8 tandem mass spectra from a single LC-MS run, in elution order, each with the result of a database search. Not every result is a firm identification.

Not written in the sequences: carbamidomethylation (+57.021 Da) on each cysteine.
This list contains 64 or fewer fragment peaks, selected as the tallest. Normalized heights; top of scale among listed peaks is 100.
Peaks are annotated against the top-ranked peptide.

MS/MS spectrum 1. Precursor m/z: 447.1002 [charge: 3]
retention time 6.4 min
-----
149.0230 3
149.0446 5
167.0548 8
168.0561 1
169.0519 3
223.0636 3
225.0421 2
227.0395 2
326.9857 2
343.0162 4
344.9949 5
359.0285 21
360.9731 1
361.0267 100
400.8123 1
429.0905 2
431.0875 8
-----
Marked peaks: no assignments
First choice: unassigned
Observed mass: 1338.279 Da

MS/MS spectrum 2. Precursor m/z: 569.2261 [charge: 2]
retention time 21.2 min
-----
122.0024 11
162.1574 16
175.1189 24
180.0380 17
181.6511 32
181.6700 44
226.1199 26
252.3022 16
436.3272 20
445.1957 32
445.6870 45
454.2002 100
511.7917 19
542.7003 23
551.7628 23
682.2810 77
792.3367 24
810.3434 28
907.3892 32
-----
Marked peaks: no assignments
First choice: none found
Observed mass: 1136.438 Da

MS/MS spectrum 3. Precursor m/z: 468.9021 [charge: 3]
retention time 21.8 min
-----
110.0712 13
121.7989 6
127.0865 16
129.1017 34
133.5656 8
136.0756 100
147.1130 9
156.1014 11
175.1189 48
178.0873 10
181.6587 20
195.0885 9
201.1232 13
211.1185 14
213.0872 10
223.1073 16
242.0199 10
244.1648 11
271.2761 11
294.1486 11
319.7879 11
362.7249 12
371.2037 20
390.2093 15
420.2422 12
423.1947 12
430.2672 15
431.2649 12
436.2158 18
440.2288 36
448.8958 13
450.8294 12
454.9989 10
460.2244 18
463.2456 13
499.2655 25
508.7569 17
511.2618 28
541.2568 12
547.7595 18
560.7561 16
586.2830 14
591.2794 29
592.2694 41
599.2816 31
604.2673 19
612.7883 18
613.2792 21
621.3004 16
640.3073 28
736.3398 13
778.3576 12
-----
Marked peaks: no assignments
First choice: unknown
Observed mass: 1403.684 Da

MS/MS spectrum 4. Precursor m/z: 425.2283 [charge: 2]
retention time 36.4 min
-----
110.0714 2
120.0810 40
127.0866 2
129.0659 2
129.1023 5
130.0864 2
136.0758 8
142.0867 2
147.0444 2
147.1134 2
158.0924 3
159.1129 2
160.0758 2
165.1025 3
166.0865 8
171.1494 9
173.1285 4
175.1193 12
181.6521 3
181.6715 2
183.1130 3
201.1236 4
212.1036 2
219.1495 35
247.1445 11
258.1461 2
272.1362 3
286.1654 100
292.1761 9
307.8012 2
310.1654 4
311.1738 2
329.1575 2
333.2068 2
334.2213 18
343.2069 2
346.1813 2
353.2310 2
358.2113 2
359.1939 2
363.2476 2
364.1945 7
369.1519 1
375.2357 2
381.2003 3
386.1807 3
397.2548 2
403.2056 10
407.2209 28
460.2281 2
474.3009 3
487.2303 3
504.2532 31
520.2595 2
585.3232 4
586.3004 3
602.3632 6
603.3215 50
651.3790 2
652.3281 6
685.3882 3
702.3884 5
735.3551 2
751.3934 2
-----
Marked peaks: no assignments
First choice: no confident match
Observed mass: 848.442 Da
A peptide near this m/z would explain some peaks: FVVTGGNR [z=2] - 175.1193 y1 | 247.1445 b2 | 346.1813 y3 | 403.2056 y4 | 504.2532 y5 | 603.3215 y6 | 702.3884 y7

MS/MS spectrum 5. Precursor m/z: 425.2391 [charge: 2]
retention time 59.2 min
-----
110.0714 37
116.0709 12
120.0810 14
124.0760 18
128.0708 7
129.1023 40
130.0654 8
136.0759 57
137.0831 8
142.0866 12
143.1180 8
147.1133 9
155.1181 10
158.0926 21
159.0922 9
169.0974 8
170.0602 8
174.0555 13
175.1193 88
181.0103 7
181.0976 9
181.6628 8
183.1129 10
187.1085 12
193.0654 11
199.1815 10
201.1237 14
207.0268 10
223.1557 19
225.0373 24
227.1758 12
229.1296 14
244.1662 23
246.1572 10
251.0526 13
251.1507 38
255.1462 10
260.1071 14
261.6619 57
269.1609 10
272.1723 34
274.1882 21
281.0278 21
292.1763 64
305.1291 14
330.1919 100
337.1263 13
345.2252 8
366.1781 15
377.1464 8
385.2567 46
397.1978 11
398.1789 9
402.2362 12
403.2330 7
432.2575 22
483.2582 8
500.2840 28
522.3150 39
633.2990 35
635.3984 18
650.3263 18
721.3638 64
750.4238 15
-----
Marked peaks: 175.1193 y1 +R | 272.1723 y2 +P | 721.3638 y7 | 158.0926 y1-NH3 | 255.1462 y2-NH3 | 110.0714 H immonium
First choice: KPHSGAPR [45%]; else something else [55%]
Observed mass: 848.464 Da

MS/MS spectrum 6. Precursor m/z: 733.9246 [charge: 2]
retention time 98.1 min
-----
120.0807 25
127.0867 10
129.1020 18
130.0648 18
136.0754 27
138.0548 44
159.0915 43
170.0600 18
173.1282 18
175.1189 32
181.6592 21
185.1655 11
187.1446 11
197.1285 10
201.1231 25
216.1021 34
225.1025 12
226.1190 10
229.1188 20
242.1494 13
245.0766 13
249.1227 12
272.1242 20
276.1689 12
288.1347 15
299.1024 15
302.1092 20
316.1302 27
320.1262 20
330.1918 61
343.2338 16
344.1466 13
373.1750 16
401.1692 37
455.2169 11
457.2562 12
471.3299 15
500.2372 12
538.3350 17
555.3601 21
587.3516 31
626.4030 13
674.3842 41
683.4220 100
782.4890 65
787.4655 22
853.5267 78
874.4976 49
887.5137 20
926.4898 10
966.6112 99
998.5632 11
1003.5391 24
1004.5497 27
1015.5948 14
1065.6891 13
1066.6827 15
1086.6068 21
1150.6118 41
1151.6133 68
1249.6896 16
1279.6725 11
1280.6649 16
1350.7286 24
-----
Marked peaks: no assignments
First choice: no reliable match
Observed mass: 1465.835 Da
A peptide near this m/z would explain some peaks: VGDEVLAVGAPLGLR [z=2] - 175.1189 y1 | 272.1242 b3 | 401.1692 b4 | 500.2372 b5 | 555.3601 y5 | 626.4030 y6 | 683.4220 y7 | 782.4890 y8 | 853.5267 y9 | 966.6112 y10

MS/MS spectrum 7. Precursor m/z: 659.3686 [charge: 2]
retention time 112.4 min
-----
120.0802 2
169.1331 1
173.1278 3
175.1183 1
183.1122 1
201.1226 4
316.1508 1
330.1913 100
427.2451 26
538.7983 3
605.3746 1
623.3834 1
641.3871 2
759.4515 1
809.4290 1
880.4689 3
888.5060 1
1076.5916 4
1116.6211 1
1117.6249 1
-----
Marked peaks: no assignments
First choice: unknown
Observed mass: 1316.723 Da

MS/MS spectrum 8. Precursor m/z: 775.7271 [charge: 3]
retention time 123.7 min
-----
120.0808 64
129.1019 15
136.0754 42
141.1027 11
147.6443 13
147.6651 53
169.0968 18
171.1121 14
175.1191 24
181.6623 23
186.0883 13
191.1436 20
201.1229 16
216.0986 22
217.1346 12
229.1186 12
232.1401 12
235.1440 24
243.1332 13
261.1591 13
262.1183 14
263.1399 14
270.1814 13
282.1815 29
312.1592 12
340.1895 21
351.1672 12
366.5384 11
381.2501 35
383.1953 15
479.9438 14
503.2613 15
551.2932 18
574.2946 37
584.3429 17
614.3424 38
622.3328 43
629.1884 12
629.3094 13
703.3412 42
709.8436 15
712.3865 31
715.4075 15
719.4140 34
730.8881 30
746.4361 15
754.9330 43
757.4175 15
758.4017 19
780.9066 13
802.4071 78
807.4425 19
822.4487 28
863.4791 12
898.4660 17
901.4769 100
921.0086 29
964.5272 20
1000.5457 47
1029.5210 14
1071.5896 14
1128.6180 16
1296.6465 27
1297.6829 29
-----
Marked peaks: 175.1191 y1 +R | 551.2932 y5 | 622.3328 y6 +A | 822.4487 y8 +SL | 1296.6465 y12 | 216.0986 b2 +TN | 898.4660 b8 | 1029.5210 b9 +M | 120.0808 F immonium
First choice: TNVPELMIMPFTESLAFGATR [70%]; else something else [30%]
Observed mass: 2324.159 Da

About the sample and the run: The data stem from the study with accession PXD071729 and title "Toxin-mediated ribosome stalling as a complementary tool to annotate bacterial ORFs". The sample material stems from Mycobacterium tuberculosis H37Rv. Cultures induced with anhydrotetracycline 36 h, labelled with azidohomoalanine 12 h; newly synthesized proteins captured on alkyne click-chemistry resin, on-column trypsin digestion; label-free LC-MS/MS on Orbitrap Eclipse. For digestion, trypsin was used. What were the spectra measured on? Orbitrap Eclipse.